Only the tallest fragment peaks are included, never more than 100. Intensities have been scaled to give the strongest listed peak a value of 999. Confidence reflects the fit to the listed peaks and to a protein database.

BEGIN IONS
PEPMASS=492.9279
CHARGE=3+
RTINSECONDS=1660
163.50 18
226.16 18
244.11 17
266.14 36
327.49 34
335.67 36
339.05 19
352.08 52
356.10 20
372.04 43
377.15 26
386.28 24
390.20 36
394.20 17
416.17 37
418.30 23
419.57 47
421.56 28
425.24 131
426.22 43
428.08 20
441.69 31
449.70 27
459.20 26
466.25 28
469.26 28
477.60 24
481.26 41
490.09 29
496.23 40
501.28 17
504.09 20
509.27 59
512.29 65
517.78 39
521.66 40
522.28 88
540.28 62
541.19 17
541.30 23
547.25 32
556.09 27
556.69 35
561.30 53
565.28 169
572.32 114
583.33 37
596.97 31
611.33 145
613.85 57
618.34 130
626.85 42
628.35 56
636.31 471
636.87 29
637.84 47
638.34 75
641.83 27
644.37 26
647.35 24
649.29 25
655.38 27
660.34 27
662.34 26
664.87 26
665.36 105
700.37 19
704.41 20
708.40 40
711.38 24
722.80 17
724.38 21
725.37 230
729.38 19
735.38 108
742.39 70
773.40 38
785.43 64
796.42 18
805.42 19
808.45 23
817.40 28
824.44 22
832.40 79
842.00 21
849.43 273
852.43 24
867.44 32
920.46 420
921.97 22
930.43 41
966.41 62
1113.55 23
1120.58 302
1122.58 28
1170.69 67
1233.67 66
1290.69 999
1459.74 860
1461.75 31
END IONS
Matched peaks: 565.28 y_4, 636.31 y_5 +A, 735.38 y_6 +V, 849.43 y_7 +N, 920.46 y_8 +A, 1120.58 y_10 +SL, 1233.67 y_11 +I, 1290.69 y_12 +G, 244.11 b_2 +WG, 628.35 b_6, 742.39 b_7 +N, 501.28 y_4-CH4SO, 572.32 y_5-CH4SO, 832.40 y_7-NH3, 426.22 b_4-H2O, 724.38 b_7-H2O, 725.37 b_7-NH3
Sequence: WGISLANVADM(+15.99)KR 0.99
Modified residues: oxidation on M11
Molecular formula: C64H105N19O19S
Calculated mass: 1475.7555 Da
Precursor error: +4.3 ppm
Bonds covered: 8 of 12
From protein: Mitochondrial pyruvate carrier (AM587_10014612, W2LVE9)

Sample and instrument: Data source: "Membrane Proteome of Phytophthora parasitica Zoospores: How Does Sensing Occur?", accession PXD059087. Organism of origin: Phytophthora nicotianae. The sample: material: zoospore flagella membrane fraction; time: zoospore stage; medium: V8 liquid medium, then 2% water agar for 7 days, zoospores released in water; extract: membrane-enriched (Mem-PER), SDS-PAGE gel band in-gel tryptic digest. For digestion, trypsin was used. Instrument | timsTOF Pro.